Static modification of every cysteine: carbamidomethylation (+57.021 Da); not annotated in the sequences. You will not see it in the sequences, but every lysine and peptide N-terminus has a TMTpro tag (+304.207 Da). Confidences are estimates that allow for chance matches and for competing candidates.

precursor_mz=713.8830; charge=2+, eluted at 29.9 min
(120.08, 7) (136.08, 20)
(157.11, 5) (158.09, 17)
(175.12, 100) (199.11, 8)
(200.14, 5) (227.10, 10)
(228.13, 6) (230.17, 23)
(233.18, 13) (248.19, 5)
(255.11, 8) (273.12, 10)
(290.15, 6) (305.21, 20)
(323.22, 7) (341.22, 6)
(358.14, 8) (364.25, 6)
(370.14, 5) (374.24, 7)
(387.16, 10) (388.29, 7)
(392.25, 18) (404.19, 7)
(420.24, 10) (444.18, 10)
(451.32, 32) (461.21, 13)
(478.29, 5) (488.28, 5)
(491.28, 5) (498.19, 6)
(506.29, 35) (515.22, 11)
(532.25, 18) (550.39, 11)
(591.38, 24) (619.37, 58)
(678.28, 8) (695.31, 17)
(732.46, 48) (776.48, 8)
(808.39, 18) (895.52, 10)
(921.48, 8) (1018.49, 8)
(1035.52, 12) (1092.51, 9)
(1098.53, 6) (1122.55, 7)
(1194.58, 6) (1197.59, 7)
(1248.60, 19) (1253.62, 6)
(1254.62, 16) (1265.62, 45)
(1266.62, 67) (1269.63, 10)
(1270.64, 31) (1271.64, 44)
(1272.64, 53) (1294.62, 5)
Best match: SNILYAGNDR (very high)
Modifications: only the fixed ones
Formula: C55[13C]7H100N16[15N]2O20
Monoisotopic mass: 1425.7537 Da
Mass error: -1.6 ppm
Matched intensity: 52%
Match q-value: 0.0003
Protein match: IgLON family member 5 (Iglon5, A0ABK0LA63)
Residues: 69-78
Species: Rattus norvegicus
Precursor neutral mass: 1425.751 Da
Fragment ions: 175.12: y1 +R, 290.15: y2 +D, 404.19: y3 +N, 461.21: y4 +G, 532.25: y5 +A, 695.31: y6 +Y, 808.39: y7 +L, 921.48: y8 +I, 1035.52: y9 +N, 392.25: b1 +S, 506.29: b2 +N, 619.37: b3 +I, 732.46: b4 +L, 895.52: b5 +Y, 157.11: y1-18, 158.09: y1-17, 273.12: y2-17, 387.16: y3-17, 444.18: y4-17, 515.22: y5-17, 678.28: y6-17, 1018.49: y9-17, 488.28: b2-18, 364.25: a1, 478.29: a2, 591.38: a3, 200.14: int NI-28, 228.13: int NI, 341.22: int NIL, 358.14: int AGND, 136.08: imm. Y, 305.21: intact tag

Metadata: The sample analysed here came from Rattus norvegicus. The sample: material: whole brain. Cleavage enzyme: trypsin. The measurements used Orbitrap Fusion as the mass spectrometer and HCD for fragmentation.